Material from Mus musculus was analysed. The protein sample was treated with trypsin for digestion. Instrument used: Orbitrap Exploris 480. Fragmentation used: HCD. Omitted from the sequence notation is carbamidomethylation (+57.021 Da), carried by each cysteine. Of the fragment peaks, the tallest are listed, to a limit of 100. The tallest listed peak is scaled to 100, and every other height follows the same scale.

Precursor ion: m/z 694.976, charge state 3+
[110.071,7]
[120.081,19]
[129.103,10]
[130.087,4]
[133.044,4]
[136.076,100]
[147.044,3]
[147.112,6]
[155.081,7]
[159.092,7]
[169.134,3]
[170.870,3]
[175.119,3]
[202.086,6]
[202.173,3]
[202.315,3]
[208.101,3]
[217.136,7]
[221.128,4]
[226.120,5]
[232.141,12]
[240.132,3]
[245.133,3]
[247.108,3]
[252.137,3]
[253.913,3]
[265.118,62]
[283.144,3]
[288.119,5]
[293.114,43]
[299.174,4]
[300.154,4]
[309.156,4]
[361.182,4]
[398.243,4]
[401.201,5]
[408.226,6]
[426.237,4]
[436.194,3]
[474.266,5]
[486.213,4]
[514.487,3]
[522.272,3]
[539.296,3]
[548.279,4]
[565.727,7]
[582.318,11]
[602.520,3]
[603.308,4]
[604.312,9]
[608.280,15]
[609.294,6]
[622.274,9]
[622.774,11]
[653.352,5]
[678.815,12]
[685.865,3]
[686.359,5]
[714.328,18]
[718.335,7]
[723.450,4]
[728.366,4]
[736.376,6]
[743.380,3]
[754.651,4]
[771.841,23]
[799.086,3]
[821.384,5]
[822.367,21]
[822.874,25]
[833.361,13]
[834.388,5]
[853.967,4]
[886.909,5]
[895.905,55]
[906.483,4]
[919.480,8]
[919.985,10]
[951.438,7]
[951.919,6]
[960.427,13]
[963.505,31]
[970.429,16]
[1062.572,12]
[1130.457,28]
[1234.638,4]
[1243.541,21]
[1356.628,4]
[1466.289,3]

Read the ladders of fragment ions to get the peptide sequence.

The precursor sits at m/z 694.976 with charge 3+, so the neutral mass is 2081.906 Da.

y ions: C-terminus first, starting mass water plus a proton (19.018):
y1 175.119: +156.101 = R
y2 232.141: +57.022 = G
y3 361.182: +129.041 = E
y4 474.266: +113.084 = L/I
y5 603.308: +129.042 = E
y6 718.335: +115.027 = D
y7 833.361: +115.026 = D
y8 970.429: +137.068 = H
y9 1130.457: +160.028 = C(+57.02)
y10 1243.541: +113.084 = L/I
y11 1356.628: +113.087 = L/I
Going from the last y ion to the whole peptide (MH+): 726.29 = residues left unassigned

The steps fix [726.29 Da]LLCHDDELEGR, where a mass stands for residues that they leave open. Any L could be I.

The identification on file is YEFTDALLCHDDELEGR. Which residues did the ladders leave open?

726.29 = YEFTDA (calculated 726.286)
The peptide's calculated mass is 2081.900 Da.

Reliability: confident
Peak annotations: {"y1 +R": 175.119, "y2 +G": 232.141, "y3 +E": 361.182, "y4 +L": 474.266, "y5 +E": 603.308, "y6 +D": 718.335, "y7 +D": 833.361, "y8 +H": 970.429, "y9 +C": 1130.457, "y9++": 565.727, "y10 +L": 1243.541, "y10++": 622.274, "y11 +L": 1356.628, "y11++": 678.815, "y12++ +A": 714.328, "y13++ +D": 771.841, "y14++ +T": 822.367, "y15++ +F": 895.905, "y16++ +E": 960.427, "b2 +YE": 293.114, "y15-H2O++": 886.909, "y16-H2O++": 951.438, "y16-NH3++": 951.919, "a2": 265.118, "internal-TDA": 288.119, "internal-DAL": 300.154, "internal-TDAL": 401.201, "immonium H": 110.071, "immonium F": 120.081, "immonium C(cam)": 133.044, "immonium Y": 136.076, "y10++ 13C": 622.774, "y14++ 13C": 822.874}